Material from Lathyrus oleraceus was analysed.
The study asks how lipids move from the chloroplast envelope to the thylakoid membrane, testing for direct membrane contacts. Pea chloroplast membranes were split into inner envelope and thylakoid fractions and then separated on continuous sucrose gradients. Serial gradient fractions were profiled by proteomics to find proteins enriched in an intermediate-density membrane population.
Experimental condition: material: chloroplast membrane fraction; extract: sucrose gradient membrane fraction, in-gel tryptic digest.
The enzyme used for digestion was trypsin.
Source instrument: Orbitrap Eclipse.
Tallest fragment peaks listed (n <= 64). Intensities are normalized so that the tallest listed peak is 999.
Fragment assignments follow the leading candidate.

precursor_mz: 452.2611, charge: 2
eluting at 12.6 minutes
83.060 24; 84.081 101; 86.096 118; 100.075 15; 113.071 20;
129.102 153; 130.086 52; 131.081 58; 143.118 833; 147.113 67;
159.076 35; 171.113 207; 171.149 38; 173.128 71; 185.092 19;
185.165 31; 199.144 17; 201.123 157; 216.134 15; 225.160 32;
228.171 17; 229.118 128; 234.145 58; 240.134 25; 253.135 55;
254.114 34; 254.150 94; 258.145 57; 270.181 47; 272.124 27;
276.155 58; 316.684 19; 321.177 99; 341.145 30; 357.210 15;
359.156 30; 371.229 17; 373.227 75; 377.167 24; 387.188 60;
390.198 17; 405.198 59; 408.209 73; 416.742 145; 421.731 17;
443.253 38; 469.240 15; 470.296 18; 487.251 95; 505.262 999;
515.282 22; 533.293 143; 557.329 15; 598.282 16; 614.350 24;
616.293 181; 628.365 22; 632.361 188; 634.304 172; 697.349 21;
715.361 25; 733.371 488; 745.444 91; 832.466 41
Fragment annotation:
| m/z | ion |
|---|---|
| 147.113 | y1 +K |
| 276.155 | y2 +E |
| 405.198 | y3 +E |
| 533.293 | y4 +K |
| 632.361 | y5 +V |
| 316.684 | y5 2+ |
| 745.444 | y6 +L |
| 373.227 | y6 2+ |
| 416.742 | y7 2+ +S |
| 159.076 | b2 +AS |
| 371.229 | b4 +LV |
| 628.365 | b6 +KE |
| 129.102 | y1-H2O |
| 130.086 | y1-NH3 |
| 258.145 | y2-H2O |
| 387.188 | y3-H2O |
| 515.282 | y4-H2O |
| 614.350 | y5-H2O |
| 254.150 | b3-H2O |
| 131.081 | a2 |
| 443.253 | parent-H2O 2+ |
| 470.296 | internal-LVKE |
| 84.081 | immonium K-NH3 |
| 86.096 | immonium L/I |
Candidate peptides: {"ASLVKEEK": 0.99}
Mods: none | Chemical formula: C39H70N10O14 | Calculated monoisotopic mass: 902.5073 Da | Mass error: +0.4 ppm | Intensity explained: 29% | Bond coverage: 7 of 7 | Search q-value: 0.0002 | Stretches of unproven order: none
Probably co-isolated: AVVEPSSSK [z=2] - b2 171.113, y2 234.145, b3 270.181, y3 321.177, y4 408.209, y5 505.262, y6 634.304, y7 733.371